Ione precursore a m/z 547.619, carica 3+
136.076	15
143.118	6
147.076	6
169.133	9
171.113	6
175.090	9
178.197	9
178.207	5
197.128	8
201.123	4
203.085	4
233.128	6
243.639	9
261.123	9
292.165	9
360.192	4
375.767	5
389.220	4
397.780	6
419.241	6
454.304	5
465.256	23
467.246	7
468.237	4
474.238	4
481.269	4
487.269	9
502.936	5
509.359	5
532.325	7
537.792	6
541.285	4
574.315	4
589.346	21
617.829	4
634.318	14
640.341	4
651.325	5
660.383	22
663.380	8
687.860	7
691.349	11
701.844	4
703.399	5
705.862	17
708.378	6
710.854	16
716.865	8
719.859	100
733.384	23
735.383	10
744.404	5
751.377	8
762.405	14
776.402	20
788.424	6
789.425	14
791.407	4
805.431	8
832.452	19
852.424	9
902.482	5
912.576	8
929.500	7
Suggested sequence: RVYLGAETTRSM[+15.9949]GLA (99%)
Chemical formula: C69H117N21O23S | Calculated mass: 1639.8352 Da | Intensity explained: 43% | Backbone bonds with an ion: 11 of 14 | Protein match: Photosystem I iron-sulfur center (psaC, Q6YXQ2) | Protein positions: 66-80 | Protein's organism: Physcomitrium patens | Observed mass: 1639.835 Da | Order not shown by the fragments: R1-Y3, T9-R10
What each peak is: 136.076 is immonium Y; 143.118 is int LG-CO; 171.113 is int LG; 419.241 is b3; 532.325 is b4; 574.315 is b10^2; 589.346 is b5; 617.829 is b11^2; 660.383 is b6; 691.349 is b12^2; 710.854 is b13-H2O^2; 719.859 is b13^2; 751.377 is y7; 776.402 is b14^2; 788.424 is y8-CH4SO; 789.425 is b7; 852.424 is y8

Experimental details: Organism(s): Physcomitrium patens. Recorded for this sample: material: gametophore; extract: endogenous peptides. Prep note: protease digestion skipped. Spectra from Q Exactive HF, fragmentation method HCD.